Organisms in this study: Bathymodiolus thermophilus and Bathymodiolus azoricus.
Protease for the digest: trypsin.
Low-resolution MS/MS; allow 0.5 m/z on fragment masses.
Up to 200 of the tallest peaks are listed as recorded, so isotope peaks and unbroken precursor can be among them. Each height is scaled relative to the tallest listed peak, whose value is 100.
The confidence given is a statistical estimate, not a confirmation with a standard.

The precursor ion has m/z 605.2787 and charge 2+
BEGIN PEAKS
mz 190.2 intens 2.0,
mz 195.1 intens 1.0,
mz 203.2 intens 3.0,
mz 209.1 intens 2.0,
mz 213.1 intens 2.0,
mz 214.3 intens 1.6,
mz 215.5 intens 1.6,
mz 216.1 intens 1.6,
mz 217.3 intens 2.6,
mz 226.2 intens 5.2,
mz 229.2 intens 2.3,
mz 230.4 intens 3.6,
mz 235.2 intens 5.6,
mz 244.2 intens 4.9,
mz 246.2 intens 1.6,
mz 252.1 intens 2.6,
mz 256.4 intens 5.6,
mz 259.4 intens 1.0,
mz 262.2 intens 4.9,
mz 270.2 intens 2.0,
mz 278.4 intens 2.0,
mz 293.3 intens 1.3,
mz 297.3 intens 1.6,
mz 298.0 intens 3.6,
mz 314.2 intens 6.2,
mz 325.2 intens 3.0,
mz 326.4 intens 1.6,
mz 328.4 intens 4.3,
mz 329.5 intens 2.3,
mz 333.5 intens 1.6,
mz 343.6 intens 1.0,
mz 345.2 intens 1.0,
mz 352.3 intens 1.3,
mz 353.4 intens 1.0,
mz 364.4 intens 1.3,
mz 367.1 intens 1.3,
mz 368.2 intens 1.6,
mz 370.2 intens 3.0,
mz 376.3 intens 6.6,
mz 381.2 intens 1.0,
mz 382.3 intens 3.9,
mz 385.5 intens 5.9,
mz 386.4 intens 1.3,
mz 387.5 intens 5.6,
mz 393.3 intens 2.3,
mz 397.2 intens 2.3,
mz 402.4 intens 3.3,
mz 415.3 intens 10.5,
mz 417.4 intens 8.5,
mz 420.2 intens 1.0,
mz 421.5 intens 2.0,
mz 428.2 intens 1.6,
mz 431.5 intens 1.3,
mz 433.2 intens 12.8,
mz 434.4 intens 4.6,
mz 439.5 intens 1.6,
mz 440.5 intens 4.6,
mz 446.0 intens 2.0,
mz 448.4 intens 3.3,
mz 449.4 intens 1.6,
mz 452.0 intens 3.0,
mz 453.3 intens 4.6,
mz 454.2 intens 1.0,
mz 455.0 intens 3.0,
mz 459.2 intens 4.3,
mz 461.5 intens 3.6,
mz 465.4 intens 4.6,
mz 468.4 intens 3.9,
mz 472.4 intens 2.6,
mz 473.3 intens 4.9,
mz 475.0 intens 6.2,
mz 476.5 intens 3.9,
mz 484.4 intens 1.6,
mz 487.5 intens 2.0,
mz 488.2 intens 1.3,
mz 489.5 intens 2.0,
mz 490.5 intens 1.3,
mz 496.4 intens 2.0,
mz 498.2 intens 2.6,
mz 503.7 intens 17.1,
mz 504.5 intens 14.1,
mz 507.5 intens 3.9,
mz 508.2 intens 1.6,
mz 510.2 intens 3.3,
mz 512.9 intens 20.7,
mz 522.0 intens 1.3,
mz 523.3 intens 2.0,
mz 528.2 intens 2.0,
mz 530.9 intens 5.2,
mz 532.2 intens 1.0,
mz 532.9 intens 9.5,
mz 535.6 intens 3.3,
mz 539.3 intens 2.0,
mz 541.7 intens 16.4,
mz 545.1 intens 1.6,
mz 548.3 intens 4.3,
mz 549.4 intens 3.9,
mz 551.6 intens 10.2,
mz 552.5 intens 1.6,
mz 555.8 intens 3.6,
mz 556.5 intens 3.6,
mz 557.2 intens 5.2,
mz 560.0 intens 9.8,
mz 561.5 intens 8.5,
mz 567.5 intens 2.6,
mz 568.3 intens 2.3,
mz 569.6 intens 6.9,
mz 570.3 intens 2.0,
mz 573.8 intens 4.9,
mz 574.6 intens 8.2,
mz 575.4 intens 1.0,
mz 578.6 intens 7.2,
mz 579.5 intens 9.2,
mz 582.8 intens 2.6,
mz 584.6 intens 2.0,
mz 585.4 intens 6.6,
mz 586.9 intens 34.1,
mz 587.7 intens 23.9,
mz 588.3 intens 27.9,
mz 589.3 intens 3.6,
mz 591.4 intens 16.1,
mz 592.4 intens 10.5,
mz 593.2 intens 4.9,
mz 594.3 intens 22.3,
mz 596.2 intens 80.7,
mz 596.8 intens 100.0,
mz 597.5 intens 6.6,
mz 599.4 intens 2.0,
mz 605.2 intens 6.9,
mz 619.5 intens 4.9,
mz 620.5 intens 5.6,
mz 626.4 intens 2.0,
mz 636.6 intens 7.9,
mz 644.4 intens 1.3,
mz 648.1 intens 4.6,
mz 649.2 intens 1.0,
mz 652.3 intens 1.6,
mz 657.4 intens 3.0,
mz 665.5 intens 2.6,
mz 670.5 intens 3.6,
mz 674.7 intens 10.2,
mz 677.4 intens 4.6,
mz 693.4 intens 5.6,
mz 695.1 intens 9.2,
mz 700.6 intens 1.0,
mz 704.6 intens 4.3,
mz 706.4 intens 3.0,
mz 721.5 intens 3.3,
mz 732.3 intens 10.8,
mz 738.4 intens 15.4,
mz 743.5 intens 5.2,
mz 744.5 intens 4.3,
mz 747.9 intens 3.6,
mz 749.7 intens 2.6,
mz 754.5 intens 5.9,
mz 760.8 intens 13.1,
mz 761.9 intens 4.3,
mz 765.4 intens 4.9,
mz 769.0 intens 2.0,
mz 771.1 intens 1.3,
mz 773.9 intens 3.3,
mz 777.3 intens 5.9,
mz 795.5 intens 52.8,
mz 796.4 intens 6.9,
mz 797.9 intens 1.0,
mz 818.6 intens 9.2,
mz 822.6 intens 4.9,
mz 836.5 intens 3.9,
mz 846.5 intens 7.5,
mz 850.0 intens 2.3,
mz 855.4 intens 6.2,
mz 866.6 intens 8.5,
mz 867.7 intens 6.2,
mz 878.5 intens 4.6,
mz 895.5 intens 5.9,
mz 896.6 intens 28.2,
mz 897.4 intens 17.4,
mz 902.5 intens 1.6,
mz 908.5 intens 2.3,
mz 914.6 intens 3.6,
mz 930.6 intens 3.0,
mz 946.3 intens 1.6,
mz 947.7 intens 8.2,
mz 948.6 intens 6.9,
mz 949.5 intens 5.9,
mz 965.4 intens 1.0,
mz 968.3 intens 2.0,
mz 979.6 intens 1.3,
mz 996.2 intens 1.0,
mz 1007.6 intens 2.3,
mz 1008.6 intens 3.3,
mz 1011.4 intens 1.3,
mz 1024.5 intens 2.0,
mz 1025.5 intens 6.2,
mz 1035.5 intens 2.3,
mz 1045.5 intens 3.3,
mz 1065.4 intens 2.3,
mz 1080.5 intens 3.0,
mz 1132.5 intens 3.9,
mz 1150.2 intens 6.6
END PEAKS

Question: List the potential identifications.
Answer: ANQTGFSAGNDK
Confidence in the match: confident, 99%
Other candidates: n/a

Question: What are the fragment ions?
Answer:
  244.2 y2-H2O
  262.2 y2
  314.2 b3
  376.3 y3
  415.3 b4
  433.2 y4
  434.4 y4 13C
  512.9 y10++
  591.4 y6
  596.2 prec-H2O++
  706.4 b7
  721.5 y7-NH3
  738.4 y7
  795.5 y8
  796.4 y8 13C
  878.5 y9-H2O
  896.6 y9
  897.4 y9 13C
  1007.6 y10-NH3

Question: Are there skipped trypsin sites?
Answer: There are none.

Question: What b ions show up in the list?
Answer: b3, b4 and b7.

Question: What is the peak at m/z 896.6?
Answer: At m/z 896.6: y9, corresponding to the last 9 residues (TGFSAGNDK), charge 1+.